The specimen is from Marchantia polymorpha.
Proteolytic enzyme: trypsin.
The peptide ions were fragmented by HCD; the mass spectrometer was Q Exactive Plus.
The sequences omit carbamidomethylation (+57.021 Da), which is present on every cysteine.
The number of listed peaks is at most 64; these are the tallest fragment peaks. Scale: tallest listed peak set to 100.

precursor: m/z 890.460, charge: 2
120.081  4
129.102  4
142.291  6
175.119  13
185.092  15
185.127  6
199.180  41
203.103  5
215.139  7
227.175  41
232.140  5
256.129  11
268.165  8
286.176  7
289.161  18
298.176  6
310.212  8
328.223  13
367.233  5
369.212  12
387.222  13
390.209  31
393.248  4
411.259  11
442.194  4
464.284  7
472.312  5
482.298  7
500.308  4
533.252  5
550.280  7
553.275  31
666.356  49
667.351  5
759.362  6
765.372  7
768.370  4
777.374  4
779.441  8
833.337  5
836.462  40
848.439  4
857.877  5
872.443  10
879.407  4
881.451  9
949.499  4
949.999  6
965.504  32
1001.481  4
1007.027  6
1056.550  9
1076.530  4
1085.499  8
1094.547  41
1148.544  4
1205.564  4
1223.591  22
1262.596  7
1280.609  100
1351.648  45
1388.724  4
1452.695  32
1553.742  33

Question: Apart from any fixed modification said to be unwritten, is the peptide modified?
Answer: No, there is none to report.

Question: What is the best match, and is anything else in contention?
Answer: ILTTAGEEEGILYTGGR (confident, 99%)

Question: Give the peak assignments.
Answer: y1 at 175.12; int TT-18 at 185.09; a2 at 199.18; int TT at 203.10; int LT at 215.14; b2 at 227.18; y2 at 232.14; y3 at 289.16; b3-18 at 310.21; b3 at 328.22; int LTTA at 387.22; y4 at 390.21; b4-18 at 411.26; a5 at 472.31; b5-18 at 482.30; b5 at 500.31; y5 at 553.28; y6 at 666.36; y15-18^2 at 768.37; y15^2 at 777.37; y7 at 779.44; y8 at 836.46; p-18^2 at 881.45; y9 at 965.50; b10 at 1001.48; y10-18 at 1076.53; y10 at 1094.55; y11 at 1223.59; y12-18 at 1262.60; y12 at 1280.61; y13 at 1351.65; y14 at 1452.70; y15 at 1553.74

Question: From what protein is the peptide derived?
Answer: Uncharacterized protein (AXG93_1748s1240, A0A176VIP1), residues 73 to 89; the same sequence is also encoded elsewhere (other genes: 1).

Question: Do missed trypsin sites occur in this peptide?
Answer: Missed sites: 0.

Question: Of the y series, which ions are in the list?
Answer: y1, y2, y3, y4, y5, y6, y7, y8, y9, y10, y11, y12, y13, y14 and y15.